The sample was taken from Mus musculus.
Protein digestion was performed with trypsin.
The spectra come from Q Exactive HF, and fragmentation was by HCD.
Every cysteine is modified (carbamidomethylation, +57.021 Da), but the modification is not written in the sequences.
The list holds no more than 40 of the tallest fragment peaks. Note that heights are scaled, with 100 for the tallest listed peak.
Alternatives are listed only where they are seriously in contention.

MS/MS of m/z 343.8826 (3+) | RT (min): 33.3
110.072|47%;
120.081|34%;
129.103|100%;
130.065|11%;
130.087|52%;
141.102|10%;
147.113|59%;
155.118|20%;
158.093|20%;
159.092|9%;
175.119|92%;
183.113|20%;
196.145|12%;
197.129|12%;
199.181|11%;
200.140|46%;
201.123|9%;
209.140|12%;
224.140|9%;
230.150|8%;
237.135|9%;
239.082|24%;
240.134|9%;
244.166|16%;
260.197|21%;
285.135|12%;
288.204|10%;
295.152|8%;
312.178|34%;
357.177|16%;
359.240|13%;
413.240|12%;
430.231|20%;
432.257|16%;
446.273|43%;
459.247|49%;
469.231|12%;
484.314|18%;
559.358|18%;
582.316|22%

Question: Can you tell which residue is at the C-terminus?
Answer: Lysine (K)

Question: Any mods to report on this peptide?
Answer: The answer is no.

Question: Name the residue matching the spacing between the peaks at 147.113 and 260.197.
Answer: The gap equals 113.084 and corresponds to leucine or isoleucine (L/I), which has a residue mass of 113.084.

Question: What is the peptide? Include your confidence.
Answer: TKEAVQLLK
Confidence in the match: very strong, 99%

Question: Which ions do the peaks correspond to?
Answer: 147.11 y1 | 260.20 y2 | 230.15 b2 | 430.23 b4 | 129.10 y1-H2O | 130.09 y1-NH3 | 484.31 y4-NH3

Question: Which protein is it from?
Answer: Large ribosomal subunit protein uL4 (Rpl4, Q9D8E6), residues 164 to 172.